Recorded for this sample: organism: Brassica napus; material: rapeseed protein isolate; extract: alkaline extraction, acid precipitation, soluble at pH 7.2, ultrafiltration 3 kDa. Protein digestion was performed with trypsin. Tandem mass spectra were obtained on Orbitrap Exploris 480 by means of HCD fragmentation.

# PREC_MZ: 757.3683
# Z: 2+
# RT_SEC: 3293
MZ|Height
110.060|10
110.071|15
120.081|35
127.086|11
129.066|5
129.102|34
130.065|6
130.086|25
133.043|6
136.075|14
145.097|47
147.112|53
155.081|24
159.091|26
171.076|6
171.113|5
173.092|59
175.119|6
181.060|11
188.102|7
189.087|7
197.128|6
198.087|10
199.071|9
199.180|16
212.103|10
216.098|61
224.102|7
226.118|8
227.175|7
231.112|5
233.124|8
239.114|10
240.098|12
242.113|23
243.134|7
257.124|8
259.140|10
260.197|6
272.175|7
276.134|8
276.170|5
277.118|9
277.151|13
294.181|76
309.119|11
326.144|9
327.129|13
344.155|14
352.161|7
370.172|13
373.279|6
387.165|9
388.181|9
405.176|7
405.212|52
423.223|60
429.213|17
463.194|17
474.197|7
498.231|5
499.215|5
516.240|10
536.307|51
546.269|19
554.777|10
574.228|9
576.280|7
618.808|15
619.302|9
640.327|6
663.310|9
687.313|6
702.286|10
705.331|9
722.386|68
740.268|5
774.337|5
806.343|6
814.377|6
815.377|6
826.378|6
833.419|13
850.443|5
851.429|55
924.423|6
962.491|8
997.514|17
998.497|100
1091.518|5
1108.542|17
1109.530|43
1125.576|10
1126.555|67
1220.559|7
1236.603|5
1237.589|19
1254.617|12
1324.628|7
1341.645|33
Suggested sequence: ATSQQFQ(deam)WIEFK [very strong]
Modifications: deamidation on Q7; Mass error: -1.9 ppm; Bonds covered: 10 of 11; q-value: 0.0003; Observed mass: 1512.722 Da; Order not shown by the fragments: A1-T2
Peak identities:
998.497: y7+
294.181: y2+
722.386: y5+
1126.555: y8+
216.098: internal SQ
423.223: y3+
173.092: b2+
851.429: y6+
147.112: y1+
405.212: y3-H2O+
536.307: y4+
145.097: a2+
1109.530: y8-NH3+
120.081: Imm-F
129.102: y1-H2O+
1341.645: y10+
159.091: Imm-W
130.086: y1-NH3+
155.081: b2-H2O+
242.113: b3-H2O+
1237.589: y9-NH3+
1108.542: y8-H2O+
463.194: internal FQ(deam)W
429.213: internal Q(deam)WI
618.808: y9-H2O++
344.155: internal SQQ
277.151: y2-NH3+
370.172: b4-H2O+
833.419: y6-H2O+
1254.617: y9+
198.087: internal SQ-H2O
516.240: b5+
554.777: y8-H2O++
277.118: internal FQ(deam)
388.181: b4+
619.302: y9-NH3++
663.310: b6+
326.144: internal SQQ-H2O
257.124: internal QQ
276.134: internal QF
1220.559: b10+
405.176: internal QFQ(deam)
243.134: internal IE
576.280: internal FQ(deam)WI
1324.628: y10-NH3+
189.087: internal TS
188.102: internal SQ-CO
171.076: internal TS-H2O
499.215: b5-NH3+
1236.603: y9-H2O+
276.170: y2-H2O+
498.231: b5-H2O+
1091.518: b9+
774.337: b7-H2O+